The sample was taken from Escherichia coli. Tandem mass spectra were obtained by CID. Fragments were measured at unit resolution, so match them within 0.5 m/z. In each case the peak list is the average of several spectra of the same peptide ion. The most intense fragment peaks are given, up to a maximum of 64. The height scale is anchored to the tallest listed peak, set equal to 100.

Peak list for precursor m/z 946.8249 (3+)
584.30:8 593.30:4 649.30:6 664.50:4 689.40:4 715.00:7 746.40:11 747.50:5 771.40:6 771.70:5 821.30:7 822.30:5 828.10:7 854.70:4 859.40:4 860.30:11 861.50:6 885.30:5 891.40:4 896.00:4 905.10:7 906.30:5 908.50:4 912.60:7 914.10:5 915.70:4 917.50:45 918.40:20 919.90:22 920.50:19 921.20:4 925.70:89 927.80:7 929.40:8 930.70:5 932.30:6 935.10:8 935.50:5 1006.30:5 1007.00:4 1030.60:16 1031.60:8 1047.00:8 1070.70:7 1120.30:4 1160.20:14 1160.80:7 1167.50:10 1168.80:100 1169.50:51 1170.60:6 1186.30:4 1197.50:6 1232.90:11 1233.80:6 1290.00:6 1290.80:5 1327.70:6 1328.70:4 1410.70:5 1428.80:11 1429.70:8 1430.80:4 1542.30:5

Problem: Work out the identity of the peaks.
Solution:
664.50,y(13)(2+)
689.40,y(7)
715.00,y(14)(2+)
746.40,y(8)
747.50,y(8) iso1
771.40,y(15)(2+)
860.30,y(9) or y(24)(3+)
905.10,b(15)(2+)
917.50,y(10)
918.40,y(10) iso1
1030.60,y(11)
1031.60,y(11) iso1
1047.00,b(18)(2+)
1120.30,y(21)(2+)
1167.50,y(12) or b(10)-NH3
1168.80,y(22)(2+)
1232.90,y(23)(2+)
1327.70,y(13)
1328.70,y(13) iso1
1428.80,y(14)
1429.70,y(14) iso1

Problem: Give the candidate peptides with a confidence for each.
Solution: M[+15.9949]LNKPVEELNIITC[+57.0215]HLGNGGSVSAIR - near certain